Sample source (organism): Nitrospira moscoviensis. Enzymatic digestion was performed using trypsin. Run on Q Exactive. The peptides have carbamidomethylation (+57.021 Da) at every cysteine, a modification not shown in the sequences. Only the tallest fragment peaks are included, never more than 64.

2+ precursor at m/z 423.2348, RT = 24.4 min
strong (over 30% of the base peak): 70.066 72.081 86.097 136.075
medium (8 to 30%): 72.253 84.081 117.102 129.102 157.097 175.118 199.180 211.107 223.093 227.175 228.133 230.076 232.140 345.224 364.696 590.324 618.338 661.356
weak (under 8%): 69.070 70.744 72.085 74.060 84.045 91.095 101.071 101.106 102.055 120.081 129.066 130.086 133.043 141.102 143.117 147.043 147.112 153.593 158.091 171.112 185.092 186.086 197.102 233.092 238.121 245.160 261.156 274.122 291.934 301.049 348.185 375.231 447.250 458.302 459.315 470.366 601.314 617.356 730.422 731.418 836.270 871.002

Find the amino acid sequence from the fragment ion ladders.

Precursor neutral mass is 844.455 Da (m/z 423.2348, charge state 2+).

The y-ion series, read from the C-terminus, with a start of 19.018 (water plus a proton):
y1 175.118: +156.100 = R
y2 232.140: +57.022 = G
y3 345.224: +113.084 = L/I
y4 458.302: +113.078 = L/I
y5 618.338: +160.036 = C(+57.02)
Last y ion to MH+: 227.12 = a gap consistent with A + R, or L/I + N, or Q + V

That gives <gap 227.12>CLLGR; these steps do not settle the rest. L = Leu or Ile.

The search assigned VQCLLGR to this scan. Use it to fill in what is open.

VQ weighs 227.127, for the gap of 227.12.
The peptide's calculated mass is 844.459 Da.

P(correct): 0.99
Fragment matches:
175.118	y1
232.140	y2
345.224	y3
458.302	y4
618.338	y5
228.133	b2
158.091	y1-NH3
601.314	y5-NH3
211.107	b2-NH3
143.117	internal-LG-CO
171.112	internal-LG
199.180	internal-LL-CO
227.175	internal-LL
274.122	internal-CL
72.081	V immonium
84.045	Q-NH3 immonium
86.097	L/I immonium
101.071	Q immonium
133.043	C(cam) immonium